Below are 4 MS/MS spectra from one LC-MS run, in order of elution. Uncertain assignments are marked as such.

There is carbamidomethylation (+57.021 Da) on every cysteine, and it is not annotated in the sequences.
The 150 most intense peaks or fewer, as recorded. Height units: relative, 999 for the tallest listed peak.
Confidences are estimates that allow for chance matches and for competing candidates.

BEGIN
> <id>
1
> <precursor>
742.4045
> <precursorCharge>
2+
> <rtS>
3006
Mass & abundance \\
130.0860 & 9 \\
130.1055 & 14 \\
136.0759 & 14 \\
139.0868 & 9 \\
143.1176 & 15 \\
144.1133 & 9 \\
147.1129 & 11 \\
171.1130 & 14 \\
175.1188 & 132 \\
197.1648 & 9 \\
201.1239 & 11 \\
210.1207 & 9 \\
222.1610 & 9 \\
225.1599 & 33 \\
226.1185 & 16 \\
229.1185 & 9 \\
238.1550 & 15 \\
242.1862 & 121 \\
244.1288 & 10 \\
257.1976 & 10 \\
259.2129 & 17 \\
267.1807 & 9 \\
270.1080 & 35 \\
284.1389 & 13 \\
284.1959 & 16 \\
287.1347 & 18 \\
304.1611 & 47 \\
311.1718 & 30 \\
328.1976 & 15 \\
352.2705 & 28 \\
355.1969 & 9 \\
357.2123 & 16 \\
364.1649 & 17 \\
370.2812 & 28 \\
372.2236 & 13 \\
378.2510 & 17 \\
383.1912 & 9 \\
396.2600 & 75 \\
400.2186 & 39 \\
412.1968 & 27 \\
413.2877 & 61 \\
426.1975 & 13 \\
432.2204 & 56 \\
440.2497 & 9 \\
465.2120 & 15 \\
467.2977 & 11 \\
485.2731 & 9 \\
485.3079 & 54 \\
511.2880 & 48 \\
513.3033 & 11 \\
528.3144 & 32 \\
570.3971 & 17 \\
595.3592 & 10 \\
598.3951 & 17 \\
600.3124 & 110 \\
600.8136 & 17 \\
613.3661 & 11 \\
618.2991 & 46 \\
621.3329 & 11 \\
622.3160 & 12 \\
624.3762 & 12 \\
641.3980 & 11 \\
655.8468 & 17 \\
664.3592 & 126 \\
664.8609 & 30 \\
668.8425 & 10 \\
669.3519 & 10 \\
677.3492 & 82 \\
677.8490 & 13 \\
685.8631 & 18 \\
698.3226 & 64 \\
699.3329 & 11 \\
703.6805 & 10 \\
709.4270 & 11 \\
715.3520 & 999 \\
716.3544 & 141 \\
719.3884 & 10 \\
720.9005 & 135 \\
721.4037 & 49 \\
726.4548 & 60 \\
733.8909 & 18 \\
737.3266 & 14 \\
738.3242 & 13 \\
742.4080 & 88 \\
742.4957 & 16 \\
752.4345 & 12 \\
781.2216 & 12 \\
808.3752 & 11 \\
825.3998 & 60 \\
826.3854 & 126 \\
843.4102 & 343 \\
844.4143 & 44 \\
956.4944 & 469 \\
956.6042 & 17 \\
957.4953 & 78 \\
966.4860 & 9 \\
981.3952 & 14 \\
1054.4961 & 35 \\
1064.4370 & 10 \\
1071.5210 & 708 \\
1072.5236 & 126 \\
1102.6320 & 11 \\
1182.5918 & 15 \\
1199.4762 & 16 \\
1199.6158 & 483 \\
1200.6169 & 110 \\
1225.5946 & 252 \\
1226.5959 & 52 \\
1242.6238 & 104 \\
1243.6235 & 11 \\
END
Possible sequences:
1. LKK(+43.01)DIQPWQER 60%
2. (+43.01)-LKKDIQPWQER 15%
3. LK(+43.01)KDIQPWQER 10%
Too few site-determining ions to place the modification firmly.
Measured neutral mass: 1482.794 Da
Peak annotations, taking the likeliest candidate:
y_1 175.1188
internal DI-CO 201.1239
b_2-NH3 225.1599
internal QP 226.1185
internal DI 229.1185
b_2 242.1862
internal PW 284.1389
y_2-NH3 287.1347
y_2 304.1611
b_3-NH3 396.2600
internal K(+43.01)DI 400.2186
internal QPW 412.1968
b_3 413.2877
y_3 432.2204
b_4-NH3 511.2880
b_4 528.3144
y_4 618.2991
b_5-NH3 624.3762
b_5 641.3980
y_10-NH3 2+ 677.3492
y_10-NH3 2+ M+1 677.8490
y_10 2+ 685.8631
y_5-NH3 698.3226
y_5 715.3520
y_5 M+1 716.3544
precursor-NH3 2+ 733.8909
precursor 2+ 742.4080
b_6-NH3 752.4345
y_6-H2O 825.3998
y_6-NH3 826.3854
y_6 843.4102
y_6 M+1 844.4143
y_7 956.4944
y_7 M+1 957.4953
y_8-NH3 1054.4961
y_8 1071.5210
y_8 M+1 1072.5236
y_9-NH3 1225.5946
y_9-NH3 M+1 1226.5959
y_9 1242.6238
y_9 M+1 1243.6235

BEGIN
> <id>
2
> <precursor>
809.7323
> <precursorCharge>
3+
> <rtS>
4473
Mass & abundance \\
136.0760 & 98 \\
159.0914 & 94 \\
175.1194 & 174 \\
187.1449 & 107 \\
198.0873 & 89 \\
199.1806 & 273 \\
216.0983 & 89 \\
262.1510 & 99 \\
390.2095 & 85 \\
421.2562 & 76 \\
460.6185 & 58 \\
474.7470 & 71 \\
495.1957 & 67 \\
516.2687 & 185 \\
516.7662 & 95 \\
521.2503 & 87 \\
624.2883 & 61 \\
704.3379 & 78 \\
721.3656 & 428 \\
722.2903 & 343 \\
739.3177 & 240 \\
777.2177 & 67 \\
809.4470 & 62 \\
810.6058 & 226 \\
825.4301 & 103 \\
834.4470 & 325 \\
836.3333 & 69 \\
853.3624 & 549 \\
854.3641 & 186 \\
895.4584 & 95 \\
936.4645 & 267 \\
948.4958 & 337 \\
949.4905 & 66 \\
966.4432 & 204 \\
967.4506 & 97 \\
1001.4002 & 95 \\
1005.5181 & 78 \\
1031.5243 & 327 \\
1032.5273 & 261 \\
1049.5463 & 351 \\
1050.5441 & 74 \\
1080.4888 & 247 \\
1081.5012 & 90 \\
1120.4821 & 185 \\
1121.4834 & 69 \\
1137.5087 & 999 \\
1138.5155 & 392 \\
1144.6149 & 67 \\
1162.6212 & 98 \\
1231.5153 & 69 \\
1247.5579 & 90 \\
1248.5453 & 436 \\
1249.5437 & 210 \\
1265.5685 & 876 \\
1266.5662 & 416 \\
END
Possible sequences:
1. LLGHNGEINTIQGNLNW(+31.99)MQSR 90%
PTMs: dioxidation on W17; Monoisotopic mass: 2426.1761 Da; Mass error: -0.4 ppm; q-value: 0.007; Measured neutral mass: 2426.175 Da; Order not fixed by the main ion series: L1-H4, N5-E7
Peak annotations:
Imm-W 159.0914
y_1 175.1194
internal NT-H2O 198.0873
a_2 199.1806
internal NT 216.0983
y_2 262.1510
y_3 390.2095
b_4 421.2562
b_9 2+ 474.7470
b_10-H2O 2+ 516.2687
b_10-H2O 2+ M+1 516.7662
y_4 521.2503
y_10-H2O 2+ 624.2883
b_7-NH3 704.3379
b_7 721.3656
y_5-NH3 722.2903
y_5 739.3177
b_8 834.4470
y_6-NH3 836.3333
y_6 853.3624
y_6 M+1 854.3641
b_9 948.4958
y_7 966.4432
y_7 M+1 967.4506
b_10-H2O 1031.5243
b_10-H2O M+1 1032.5273
b_10 1049.5463
b_10 M+1 1050.5441
y_8 1080.4888
y_8 M+1 1081.5012
y_9-NH3 1120.4821
y_9-NH3 M+1 1121.4834
y_9 1137.5087
y_9 M+1 1138.5155
b_11-H2O 1144.6149
b_11 1162.6212
y_10-H2O 1247.5579
y_10-NH3 1248.5453
y_10-NH3 M+1 1249.5437
y_10 1265.5685
y_10 M+1 1266.5662

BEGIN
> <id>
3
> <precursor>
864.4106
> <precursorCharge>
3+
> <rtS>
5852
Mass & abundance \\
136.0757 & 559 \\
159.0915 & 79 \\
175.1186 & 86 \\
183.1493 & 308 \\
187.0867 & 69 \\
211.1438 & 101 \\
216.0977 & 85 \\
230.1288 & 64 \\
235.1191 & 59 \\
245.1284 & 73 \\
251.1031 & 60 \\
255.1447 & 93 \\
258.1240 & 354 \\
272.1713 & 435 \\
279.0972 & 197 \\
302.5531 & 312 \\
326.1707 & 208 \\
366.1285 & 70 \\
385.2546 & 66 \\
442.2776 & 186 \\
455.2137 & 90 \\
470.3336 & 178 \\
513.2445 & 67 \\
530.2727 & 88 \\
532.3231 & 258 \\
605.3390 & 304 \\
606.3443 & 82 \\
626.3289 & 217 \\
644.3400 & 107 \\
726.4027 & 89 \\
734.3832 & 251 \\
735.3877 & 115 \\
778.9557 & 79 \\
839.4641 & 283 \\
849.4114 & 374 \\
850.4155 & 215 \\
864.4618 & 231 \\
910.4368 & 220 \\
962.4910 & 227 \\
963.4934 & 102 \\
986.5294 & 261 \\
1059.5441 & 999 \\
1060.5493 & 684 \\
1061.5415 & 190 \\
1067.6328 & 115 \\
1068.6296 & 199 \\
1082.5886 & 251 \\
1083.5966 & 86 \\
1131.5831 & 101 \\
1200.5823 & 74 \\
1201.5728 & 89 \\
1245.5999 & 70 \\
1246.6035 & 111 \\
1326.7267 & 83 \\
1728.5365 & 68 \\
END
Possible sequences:
1. TAGGPFIATSYDYDAPLDEYGLPR at M+2 90%
PTMs: none; Monoisotopic mass: 2588.2071 Da; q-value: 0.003; Measured neutral mass: 2590.210 Da (M+2 peak); Order not fixed by the main ion series: T1-I7, A8-Y13, D14-A15
Peak annotations:
Imm-Y 136.0757
y_1 175.1186
internal PL-CO 183.1493
internal PL 211.1438
internal PF 245.1284
internal SY 251.1031
y_2-NH3 255.1447
y_2 272.1713
internal YD 279.0972
internal PLD 326.1707
internal SYD 366.1285
y_3 385.2546
y_4 442.2776
internal PLDE 455.2137
b_6-H2O 513.2445
y_9 2+ 530.2727
y_5 605.3390
y_5 M+1 606.3443
b_7-H2O 626.3289
b_7 644.3400
y_6 734.3832
y_6 M+1 735.3877
y_7 849.4114
y_7 M+1 850.4155
y_8 962.4910
y_8 M+1 963.4934
y_9 1059.5441
y_9 M+1 1060.5493
y_11 1245.5999
y_11 M+1 1246.6035

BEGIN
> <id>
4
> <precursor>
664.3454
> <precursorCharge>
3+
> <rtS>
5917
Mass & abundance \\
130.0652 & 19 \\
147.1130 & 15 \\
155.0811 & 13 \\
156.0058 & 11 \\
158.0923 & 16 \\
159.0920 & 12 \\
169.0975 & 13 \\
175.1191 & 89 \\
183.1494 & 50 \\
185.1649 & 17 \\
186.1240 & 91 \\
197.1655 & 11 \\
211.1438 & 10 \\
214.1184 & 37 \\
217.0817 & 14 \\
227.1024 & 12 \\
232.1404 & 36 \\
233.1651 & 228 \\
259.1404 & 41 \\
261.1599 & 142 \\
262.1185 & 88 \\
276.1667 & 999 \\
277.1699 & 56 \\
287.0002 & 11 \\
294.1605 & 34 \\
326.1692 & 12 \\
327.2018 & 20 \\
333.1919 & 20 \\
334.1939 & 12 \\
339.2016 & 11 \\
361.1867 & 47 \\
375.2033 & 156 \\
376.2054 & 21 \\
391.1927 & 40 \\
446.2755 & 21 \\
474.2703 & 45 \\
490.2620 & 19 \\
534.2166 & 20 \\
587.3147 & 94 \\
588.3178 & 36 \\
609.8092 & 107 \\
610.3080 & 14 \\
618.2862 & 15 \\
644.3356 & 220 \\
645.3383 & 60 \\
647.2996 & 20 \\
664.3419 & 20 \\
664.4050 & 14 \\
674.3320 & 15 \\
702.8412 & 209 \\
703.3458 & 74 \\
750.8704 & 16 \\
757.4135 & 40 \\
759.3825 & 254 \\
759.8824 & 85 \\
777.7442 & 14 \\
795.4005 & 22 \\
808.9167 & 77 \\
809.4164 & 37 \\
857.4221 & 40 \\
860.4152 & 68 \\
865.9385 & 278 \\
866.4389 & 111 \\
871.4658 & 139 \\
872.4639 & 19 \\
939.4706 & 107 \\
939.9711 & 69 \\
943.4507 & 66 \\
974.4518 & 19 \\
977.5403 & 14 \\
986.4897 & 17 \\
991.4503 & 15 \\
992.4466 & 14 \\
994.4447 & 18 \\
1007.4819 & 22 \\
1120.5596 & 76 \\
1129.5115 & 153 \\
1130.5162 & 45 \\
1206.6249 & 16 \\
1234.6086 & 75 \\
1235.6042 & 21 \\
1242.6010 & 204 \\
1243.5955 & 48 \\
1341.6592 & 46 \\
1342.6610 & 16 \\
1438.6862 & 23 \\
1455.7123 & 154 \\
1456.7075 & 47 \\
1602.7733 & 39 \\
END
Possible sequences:
1. IFNVLGEPIDNLGPVDTR with a sodium ion in place of a proton (+21.982 Da) (unlocalised) 90%
Measured neutral mass: 1990.014 Da
Peak annotations:
internal GP 155.0811
y_1-NH3 158.0923
y_1 175.1191
internal PI-CO 183.1494
internal NV-CO 186.1240
internal PI 211.1438
internal NV 214.1184
internal DT 217.0817
a_2 233.1651
y_2-NH3 259.1404
b_2 261.1599
internal FN 262.1185
y_2 276.1667
y_2 M+1 277.1699
y_5 2+ 294.1605
internal PID 326.1692
internal NVL 327.2018
internal FNV 361.1867
b_3 375.2033
b_3 M+1 376.2054
y_3 391.1927
a_4 446.2755
b_4 474.2703
y_4 490.2620
y_5 587.3147
y_5 M+1 588.3178
y_6 644.3356
y_6 M+1 645.3383
precursor 3+ 664.3419
y_12 2+ 674.3320
y_13 2+ 702.8412
y_13 2+ M+1 703.3458
y_14-NH3 2+ 750.8704
y_7 757.4135
y_14 2+ 759.3825
y_14 2+ M+1 759.8824
b_7 795.4005
y_15 2+ 808.9167
y_15 2+ M+1 809.4164
y_16-NH3 2+ 857.4221
y_16 2+ 865.9385
y_16 2+ M+1 866.4389
y_8 871.4658
y_8 M+1 872.4639
y_17 2+ 939.4706
y_17 2+ M+1 939.9711
y_9 986.4897
b_10 1120.5596
b_11 1234.6086
b_11 M+1 1235.6042

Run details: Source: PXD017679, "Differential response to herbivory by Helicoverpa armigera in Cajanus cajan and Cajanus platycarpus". Sample source (organism): Cajanus cajan. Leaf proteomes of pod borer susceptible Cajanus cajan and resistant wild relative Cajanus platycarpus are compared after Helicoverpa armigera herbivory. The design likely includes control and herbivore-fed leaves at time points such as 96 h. Sample details: material: leaf. The peptides result from digestion with trypsin. Data were collected on Q Exactive HF.